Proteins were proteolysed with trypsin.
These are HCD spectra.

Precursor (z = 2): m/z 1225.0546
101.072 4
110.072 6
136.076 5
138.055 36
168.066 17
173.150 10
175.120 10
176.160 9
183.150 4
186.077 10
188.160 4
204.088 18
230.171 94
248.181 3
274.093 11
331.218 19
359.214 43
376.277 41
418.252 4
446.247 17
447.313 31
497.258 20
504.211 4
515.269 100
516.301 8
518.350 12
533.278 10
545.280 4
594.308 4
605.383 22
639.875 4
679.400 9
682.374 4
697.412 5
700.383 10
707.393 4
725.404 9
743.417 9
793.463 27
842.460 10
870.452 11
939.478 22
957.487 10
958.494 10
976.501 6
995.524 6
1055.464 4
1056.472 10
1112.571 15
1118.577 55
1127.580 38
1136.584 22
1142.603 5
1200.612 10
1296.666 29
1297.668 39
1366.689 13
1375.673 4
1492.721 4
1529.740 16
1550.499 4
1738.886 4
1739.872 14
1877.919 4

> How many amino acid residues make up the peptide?
Residue count: 18.

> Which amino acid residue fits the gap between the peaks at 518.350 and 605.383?
Measured gap 87.033 versus residue mass 87.032: a match to serine (S).

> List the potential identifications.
{"[TMT6plex]-ESSPLY[Phospho]S[Phospho]PGFSDSTSAAK[TMT6plex]": "very likely"}

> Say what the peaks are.
136.076 -> immonium Y; 230.171 -> intact tag; 331.218 -> a1; 359.214 -> b1; 376.277 -> y1; 418.252 -> a2; 446.247 -> b2; 447.313 -> y2; 504.211 -> int. PGFSD; 515.269 -> b3-H2O; 518.350 -> y3; 533.278 -> b3; 605.383 -> y4; 725.404 -> b5-H2O; 743.417 -> b5; 793.463 -> y6; 995.524 -> y8; 1055.464 -> b7-H3PO4; 1296.666 -> y11; 1297.668 -> y11 isotope

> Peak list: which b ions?
b1, b2, b3 and b5.

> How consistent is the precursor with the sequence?
Against the calculated m/z of 1225.0525, the error is +1.7 ppm.